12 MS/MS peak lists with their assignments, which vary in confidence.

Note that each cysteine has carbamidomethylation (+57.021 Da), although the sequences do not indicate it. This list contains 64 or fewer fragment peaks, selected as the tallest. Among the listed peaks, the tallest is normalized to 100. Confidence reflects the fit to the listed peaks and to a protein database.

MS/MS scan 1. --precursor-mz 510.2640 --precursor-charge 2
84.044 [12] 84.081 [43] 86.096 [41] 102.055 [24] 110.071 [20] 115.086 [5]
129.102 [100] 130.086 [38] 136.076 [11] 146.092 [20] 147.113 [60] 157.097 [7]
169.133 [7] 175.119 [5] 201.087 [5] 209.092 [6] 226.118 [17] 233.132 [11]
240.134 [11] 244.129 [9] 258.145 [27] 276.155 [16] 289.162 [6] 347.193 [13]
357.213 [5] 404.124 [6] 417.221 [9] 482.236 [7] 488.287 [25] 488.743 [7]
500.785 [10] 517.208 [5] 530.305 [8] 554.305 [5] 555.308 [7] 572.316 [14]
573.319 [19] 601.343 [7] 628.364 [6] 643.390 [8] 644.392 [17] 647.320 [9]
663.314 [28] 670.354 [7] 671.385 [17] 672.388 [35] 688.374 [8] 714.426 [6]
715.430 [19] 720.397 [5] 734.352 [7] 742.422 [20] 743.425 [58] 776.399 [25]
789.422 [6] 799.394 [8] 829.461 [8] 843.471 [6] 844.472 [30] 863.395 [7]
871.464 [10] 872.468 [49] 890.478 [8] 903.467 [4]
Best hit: unknown

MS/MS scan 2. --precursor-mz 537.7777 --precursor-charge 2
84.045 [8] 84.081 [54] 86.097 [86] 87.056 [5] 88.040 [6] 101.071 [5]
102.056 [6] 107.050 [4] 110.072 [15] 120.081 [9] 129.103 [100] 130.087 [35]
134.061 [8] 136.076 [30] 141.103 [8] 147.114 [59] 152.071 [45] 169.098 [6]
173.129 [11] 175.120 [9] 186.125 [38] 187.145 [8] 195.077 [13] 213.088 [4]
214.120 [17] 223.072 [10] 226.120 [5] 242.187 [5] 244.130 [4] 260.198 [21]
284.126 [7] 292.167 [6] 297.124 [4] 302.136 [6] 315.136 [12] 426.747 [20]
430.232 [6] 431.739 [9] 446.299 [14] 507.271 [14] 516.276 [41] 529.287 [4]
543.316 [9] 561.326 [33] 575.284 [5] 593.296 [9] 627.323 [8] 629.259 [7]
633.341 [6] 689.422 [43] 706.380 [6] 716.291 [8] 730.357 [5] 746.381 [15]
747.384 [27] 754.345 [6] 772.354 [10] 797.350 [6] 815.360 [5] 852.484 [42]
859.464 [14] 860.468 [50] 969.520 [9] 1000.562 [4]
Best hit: no peptide assigned

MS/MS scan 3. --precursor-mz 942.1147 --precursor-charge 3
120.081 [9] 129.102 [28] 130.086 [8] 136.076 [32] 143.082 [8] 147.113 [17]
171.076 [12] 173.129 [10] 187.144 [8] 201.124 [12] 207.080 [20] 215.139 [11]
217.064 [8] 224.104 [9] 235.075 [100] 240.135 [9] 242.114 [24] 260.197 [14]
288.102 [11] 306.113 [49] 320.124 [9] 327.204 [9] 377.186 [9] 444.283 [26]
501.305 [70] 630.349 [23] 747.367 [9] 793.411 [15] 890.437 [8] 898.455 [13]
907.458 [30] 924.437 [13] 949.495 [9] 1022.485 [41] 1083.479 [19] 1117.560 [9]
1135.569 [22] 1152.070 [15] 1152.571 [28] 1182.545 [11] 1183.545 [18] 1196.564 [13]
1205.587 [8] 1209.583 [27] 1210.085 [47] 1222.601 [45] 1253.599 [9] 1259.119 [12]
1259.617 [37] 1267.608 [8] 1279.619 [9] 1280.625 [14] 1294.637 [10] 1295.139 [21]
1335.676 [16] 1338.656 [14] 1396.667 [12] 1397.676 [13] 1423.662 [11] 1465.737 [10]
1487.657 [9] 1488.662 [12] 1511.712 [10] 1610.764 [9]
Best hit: M[Oxidation]SAVDYQDRIYEISLDNYEGPSIK picked at isotope +2
Conf.: probable, 95%
Could also be: M[Oxidation]SAVDYQ[Deamidated]DRIYEISLDNYEGPSIK picked at isotope +1 (unlikely, 5%)
PTMs: oxidation on M1
Explained intensity: 76%
Peak labels (first sequence):
- b_2, 235.075
- y_5, 501.305
- b_3, 306.113
- y_20^2+ iso1, 1210.085
- y_11, 1222.601
- y_9, 1022.485
- y_21^2+ iso1, 1259.617
- imm Y, 136.076
- y_8, 907.458
- y_1-H2O, 129.102
- y_19^2+ iso1, 1152.571
- y_20^2+, 1209.583
- y_4, 444.283
- b_3-CH4SO, 242.114
- y_6, 630.349
- y_10, 1135.569
- y_22^2+ iso1, 1295.139
- a_2, 207.080
- y_1, 147.113
- y_12, 1335.676
- y_19^2+, 1152.070
- y_7, 793.411
- y_2, 260.197
- b_12 iso1, 1488.662
- internal IS, 201.124
- b_2-CH4SO, 171.076
- y_21^2+, 1259.119
- b_12-CH4SO, 1423.662
- b_3-H2O, 288.102
- internal IS-CO, 173.129
- y_22^2+, 1294.637
- y_10-H2O, 1117.560
- b_12, 1487.657
- y_14-NH3, 1610.764
- b_2-H2O, 217.064
- y_1-NH3, 130.086
- y_8-NH3, 890.437
- y_11-NH3, 1205.587

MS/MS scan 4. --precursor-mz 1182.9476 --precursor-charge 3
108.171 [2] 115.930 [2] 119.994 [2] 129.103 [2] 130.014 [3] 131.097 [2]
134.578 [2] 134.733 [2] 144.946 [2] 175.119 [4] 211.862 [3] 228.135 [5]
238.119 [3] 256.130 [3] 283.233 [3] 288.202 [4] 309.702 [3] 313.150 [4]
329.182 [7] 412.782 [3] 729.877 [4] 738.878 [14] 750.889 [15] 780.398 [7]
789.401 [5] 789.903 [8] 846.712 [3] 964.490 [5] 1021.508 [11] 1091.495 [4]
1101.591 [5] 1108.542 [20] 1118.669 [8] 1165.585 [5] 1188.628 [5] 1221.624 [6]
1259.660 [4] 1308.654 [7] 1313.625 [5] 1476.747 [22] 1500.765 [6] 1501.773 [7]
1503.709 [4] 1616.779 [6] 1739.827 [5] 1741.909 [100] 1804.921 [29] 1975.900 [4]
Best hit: unidentified

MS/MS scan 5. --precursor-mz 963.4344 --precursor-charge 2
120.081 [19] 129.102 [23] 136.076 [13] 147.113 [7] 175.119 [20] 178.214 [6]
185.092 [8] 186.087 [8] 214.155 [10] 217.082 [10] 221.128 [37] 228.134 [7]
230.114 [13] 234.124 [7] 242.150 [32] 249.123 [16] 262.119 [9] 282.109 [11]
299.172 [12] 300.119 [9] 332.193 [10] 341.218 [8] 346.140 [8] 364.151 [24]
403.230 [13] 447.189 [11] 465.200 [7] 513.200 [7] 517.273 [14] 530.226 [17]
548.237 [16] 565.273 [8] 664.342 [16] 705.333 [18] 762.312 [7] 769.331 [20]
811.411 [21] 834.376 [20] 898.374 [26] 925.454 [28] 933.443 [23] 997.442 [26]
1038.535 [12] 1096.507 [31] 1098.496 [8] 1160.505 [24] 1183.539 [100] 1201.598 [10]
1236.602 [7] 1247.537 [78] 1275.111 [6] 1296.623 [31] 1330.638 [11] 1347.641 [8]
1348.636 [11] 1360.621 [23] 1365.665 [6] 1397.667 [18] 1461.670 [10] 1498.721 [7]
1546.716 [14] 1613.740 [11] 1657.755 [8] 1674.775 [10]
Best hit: TFDTTISYVEGM[Oxidation]QFDR
Conf.: confident, 99%
PTMs: oxidation on M12
Precursor error: +1.5 ppm
Explained intensity: 60%
Peak labels:
- y_10-CH4SO, 1183.539
- y_10, 1247.537
- a_2, 221.128
- y_11-CH4SO, 1296.623
- y_9-CH4SO, 1096.507
- y_7, 898.374
- y_8, 997.442
- b_3, 364.151
- y_9, 1160.505
- y_8-CH4SO, 933.443
- y_11, 1360.621
- y_1, 175.119
- y_7-CH4SO, 834.376
- y_6, 769.331
- imm F, 120.081
- y_6-CH4SO, 705.333
- y_12-CH4SO, 1397.667
- b_2, 249.123
- b_5-H2O, 548.237
- imm Y, 136.076
- y_14-CH4SO, 1613.740
- b_4-H2O, 447.189
- y_12, 1461.670
- y_4, 565.273
- b_3-H2O, 346.140
- b_4, 465.200
- y_13-CH4SO, 1498.721

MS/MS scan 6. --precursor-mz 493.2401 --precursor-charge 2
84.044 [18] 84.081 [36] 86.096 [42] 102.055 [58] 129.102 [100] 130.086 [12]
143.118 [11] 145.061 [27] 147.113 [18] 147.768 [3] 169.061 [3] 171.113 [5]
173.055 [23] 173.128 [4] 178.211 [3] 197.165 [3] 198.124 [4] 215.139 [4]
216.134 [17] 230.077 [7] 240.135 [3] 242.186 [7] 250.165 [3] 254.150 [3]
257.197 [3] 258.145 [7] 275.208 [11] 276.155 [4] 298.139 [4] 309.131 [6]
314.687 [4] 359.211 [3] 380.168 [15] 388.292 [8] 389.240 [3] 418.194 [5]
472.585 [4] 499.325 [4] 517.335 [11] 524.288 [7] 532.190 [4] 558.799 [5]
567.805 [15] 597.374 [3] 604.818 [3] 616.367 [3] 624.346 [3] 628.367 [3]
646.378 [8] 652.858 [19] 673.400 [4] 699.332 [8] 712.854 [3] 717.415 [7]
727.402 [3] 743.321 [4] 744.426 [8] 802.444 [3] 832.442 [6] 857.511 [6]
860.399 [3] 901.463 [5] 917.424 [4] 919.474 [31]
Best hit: [Acetyl]-E[Glu->pyro-Glu]N[Deamidated]VDN[Deamidated]LKK
Conf.: probable, 90%
PTMs: acetylation on the N-terminus, cyclisation to pyroglutamate on E1, deamidation on N2 and deamidation on N5
Precursor error: -10.9 ppm
Explained intensity: 37%
Peak labels:
- y_1-H2O, 129.102
- imm L/I, 86.096
- imm K-NH3, 84.081
- y_1, 147.113
- y_1-NH3, 130.086
- y_2, 275.208
- y_3, 388.292
- y_6, 717.415
- y_7, 832.442
- y_6^2+, 359.211
- y_2-H2O, 257.197

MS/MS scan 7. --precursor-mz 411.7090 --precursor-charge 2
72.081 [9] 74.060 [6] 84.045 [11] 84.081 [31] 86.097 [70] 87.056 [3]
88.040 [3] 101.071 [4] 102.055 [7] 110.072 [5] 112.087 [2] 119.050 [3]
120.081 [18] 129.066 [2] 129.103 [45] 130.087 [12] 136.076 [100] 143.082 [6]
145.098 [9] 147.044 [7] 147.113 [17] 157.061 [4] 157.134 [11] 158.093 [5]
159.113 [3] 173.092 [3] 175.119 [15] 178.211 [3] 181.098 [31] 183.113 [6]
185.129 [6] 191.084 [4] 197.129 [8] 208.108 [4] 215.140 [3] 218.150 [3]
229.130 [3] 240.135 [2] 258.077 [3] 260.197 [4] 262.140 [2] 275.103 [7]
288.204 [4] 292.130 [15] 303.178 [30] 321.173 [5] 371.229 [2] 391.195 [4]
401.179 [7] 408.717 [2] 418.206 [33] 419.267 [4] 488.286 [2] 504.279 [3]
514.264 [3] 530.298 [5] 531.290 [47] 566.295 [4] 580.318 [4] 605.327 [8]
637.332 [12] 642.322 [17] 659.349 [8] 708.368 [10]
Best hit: YQIN[Deamidated]GAR
Conf.: confident, 99%
PTMs: deamidation on N4
Precursor error: +0.3 ppm
Explained intensity: 52%
Peak labels:
- imm Y, 136.076
- imm L/I, 86.097
- y_5, 531.290
- y_4, 418.206
- y_3, 303.178
- y_6-NH3, 642.322
- b_2, 292.130
- y_1, 175.119
- imm Q-NH3, 84.045
- y_6, 659.349
- b_2-NH3, 275.103
- y_4-NH3, 401.179
- y_1-NH3, 158.093
- imm Q, 101.071
- y_5-NH3, 514.264
- y_2-NH3, 229.130
- imm R-NH3, 112.087
- internal GA, 129.066

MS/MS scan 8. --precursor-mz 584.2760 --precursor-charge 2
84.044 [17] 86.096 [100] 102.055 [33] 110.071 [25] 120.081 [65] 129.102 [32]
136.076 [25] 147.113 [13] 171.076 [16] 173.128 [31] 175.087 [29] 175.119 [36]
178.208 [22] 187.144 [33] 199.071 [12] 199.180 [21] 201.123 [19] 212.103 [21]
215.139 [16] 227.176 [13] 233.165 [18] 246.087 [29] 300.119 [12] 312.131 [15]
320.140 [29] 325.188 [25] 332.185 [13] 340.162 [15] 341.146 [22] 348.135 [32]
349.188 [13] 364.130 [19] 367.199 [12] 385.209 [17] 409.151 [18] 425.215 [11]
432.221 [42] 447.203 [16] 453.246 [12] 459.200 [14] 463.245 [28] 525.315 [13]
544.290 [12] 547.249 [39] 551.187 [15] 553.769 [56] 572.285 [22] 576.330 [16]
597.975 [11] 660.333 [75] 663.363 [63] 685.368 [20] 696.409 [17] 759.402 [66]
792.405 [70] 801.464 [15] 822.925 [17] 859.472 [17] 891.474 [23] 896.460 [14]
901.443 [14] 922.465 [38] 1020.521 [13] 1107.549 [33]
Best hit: [Acetyl]-W[Oxidation]YVIDAADR picked at isotope +1
Conf.: probable, 90%
PTMs: acetylation on the N-terminus and oxidation on W1
Explained intensity: 25%
Peak labels:
- imm L/I, 86.096
- y_6, 660.333
- y_7, 759.402
- y_4, 432.221
- y_5, 547.249
- y_8, 922.465
- y_1, 175.119
- imm Y, 136.076

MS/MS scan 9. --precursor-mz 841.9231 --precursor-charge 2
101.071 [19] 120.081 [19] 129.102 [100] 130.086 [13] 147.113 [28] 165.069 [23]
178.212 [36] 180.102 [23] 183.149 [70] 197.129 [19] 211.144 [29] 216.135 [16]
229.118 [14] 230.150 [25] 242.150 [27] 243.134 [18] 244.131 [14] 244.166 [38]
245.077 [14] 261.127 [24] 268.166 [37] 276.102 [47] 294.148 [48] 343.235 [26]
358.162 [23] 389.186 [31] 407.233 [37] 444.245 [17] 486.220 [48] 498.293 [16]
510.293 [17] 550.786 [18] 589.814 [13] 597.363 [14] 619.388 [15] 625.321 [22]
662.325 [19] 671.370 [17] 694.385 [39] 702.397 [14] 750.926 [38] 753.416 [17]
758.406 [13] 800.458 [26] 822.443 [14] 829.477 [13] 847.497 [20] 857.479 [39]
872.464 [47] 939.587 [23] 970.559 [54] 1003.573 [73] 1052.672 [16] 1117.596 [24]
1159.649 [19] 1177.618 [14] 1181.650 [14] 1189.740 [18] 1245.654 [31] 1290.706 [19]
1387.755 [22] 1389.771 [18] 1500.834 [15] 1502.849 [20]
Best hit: not identified

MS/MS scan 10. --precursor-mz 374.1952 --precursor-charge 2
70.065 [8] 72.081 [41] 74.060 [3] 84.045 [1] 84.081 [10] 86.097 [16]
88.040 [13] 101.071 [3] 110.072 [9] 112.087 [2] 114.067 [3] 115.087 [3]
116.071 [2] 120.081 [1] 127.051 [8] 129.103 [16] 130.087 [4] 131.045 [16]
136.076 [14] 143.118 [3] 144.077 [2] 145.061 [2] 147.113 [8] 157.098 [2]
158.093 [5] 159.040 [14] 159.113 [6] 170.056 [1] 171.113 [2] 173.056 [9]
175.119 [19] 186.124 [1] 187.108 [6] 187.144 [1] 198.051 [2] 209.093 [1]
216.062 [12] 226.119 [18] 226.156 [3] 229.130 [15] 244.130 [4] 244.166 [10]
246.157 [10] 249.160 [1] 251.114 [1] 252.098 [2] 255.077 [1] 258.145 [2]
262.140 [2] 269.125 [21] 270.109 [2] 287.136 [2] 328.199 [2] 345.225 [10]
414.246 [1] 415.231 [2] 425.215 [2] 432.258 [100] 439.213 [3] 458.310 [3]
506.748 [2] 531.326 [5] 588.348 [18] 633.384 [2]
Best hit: [Acetyl]-DGVSVAR picked at isotope +2
Conf.: probable, 90%
PTMs: acetylation on the N-terminus
Explained intensity: 59%
Peak labels:
- y_4, 432.258
- imm V, 72.081
- y_1, 175.119
- y_6, 588.348
- internal GVS-H2O, 226.119
- internal GV-CO, 129.103
- y_2-NH3, 229.130
- imm D, 88.040
- y_2, 246.157
- y_3, 345.225
- internal VS, 187.108
- internal VS-CO, 159.113
- y_5, 531.326
- y_1-NH3, 158.093
- internal GVS, 244.130
- internal VA-CO, 143.118
- y_4-NH3, 415.231
- imm R-NH3, 112.087
- y_3-NH3, 328.199
- internal SVA, 258.145
- internal VA, 171.113
- internal GV, 157.098
- y_4-H2O, 414.246

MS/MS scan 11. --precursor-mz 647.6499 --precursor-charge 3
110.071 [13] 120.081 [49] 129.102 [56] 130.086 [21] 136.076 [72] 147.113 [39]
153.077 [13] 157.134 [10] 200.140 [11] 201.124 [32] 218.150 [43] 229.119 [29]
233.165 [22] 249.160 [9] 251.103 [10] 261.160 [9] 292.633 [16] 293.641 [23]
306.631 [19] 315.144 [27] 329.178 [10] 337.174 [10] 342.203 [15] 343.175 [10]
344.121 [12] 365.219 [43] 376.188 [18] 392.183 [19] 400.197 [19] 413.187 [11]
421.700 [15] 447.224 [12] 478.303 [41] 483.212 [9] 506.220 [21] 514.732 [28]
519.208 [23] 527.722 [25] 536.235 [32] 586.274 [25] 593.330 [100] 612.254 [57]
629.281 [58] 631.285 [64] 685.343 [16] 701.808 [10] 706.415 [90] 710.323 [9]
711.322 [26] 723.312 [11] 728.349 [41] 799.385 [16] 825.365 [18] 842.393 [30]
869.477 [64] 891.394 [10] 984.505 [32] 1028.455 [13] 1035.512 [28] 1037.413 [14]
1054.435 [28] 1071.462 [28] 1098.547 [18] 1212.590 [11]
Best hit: unknown

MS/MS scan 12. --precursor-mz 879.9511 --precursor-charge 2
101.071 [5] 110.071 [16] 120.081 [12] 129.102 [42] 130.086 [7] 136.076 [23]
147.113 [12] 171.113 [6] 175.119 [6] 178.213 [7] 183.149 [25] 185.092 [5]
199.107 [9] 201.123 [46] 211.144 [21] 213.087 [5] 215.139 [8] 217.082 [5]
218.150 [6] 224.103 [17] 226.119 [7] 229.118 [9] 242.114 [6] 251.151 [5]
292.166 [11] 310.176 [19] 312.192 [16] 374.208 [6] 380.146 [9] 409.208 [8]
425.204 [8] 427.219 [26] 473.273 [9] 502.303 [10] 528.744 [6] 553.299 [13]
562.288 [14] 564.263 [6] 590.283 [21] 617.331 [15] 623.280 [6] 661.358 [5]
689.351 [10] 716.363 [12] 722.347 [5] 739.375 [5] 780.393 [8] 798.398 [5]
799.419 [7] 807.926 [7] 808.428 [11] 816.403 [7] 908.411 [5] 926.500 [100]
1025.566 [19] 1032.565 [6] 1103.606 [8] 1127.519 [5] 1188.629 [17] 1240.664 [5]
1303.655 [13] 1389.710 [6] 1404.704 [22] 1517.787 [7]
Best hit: [Acetyl]-TPLTDYVPLYKDYK picked at isotope +1
Conf.: confident, 99%
PTMs: acetylation on the N-terminus
Explained intensity: 60%
Peak labels:
- y_7, 926.500
- y_1-H2O, 129.102
- internal PLTD, 427.219
- imm Y, 136.076
- y_11, 1404.704
- internal PLTDY, 590.283
- y_8, 1025.566
- y_2, 310.176
- y_9, 1188.629
- internal PLT, 312.192
- internal PLYKD, 617.331
- y_10, 1303.655
- y_4, 553.299
- y_1, 147.113
- y_5, 716.363
- y_13^2+ iso1, 808.428
- y_2-H2O, 292.166
- internal PLTDYV, 689.351
- internal PLYK, 502.303
- internal YVPL, 473.273
- internal TDY, 380.146
- y_3, 425.204
- internal PLYKDY, 780.393
- y_13-NH3^2+, 799.419
- y_12, 1517.787
- y_1-NH3, 130.086
- y_13^2+, 807.926
- internal PLY, 374.208

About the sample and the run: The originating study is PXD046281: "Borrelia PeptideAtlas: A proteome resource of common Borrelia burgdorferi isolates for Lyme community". Material from Borreliella burgdorferi was analysed.